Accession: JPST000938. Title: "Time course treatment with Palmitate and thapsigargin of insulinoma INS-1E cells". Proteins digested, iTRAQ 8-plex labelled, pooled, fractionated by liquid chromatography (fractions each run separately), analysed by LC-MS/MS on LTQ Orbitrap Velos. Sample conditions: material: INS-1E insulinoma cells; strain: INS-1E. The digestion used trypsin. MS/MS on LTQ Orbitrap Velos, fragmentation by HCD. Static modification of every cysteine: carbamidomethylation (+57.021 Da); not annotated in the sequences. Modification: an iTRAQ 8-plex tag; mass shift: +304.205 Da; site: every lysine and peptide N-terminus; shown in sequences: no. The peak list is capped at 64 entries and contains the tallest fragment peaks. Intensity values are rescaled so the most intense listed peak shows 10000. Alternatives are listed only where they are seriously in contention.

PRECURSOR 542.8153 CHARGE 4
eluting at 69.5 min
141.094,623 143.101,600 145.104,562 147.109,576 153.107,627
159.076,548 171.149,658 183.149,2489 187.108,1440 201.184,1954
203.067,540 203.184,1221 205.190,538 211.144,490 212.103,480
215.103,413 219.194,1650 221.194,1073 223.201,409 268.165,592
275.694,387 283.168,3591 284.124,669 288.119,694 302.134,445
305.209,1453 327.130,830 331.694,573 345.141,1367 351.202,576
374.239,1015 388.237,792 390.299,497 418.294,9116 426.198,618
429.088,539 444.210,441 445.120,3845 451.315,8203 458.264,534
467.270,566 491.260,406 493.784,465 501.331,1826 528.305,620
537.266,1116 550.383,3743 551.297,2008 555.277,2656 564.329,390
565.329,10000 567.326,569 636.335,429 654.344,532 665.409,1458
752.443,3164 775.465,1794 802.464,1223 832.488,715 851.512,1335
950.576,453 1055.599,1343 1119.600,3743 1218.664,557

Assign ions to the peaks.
{"b2": 565.329, "b1": 418.294, "y1": 451.315, "y2": 550.383, "b8": 1119.600, "y4": 752.443, "int. PLGTAD": 555.277, "int. PL-CO": 183.149, "b2-CH4SO": 501.331, "b4": 775.465, "y3": 665.409, "cleaved tag": 305.209, "int. VS": 187.108, "int. GTAD": 345.141, "b8-CH4SO": 1055.599, "y5": 851.512, "y13 2+": 802.464, "b5": 832.488, "int. TAD": 288.119, "int. VSD-H2O": 284.124, "int. PLG": 268.165, "b9": 1218.664, "int. GT": 159.076, "int. SD": 203.067, "a1": 390.299, "int. PL": 211.144, "y6": 950.576, "int. VSD": 302.134, "int. DV": 215.103, "y2 2+": 275.694}

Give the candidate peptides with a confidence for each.
1) LM(+15.99)PLGTADVVVSDVK [confident, 99%]

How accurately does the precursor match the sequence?
The calculated m/z equals 542.8169; accordingly, the error equals -2.9 ppm.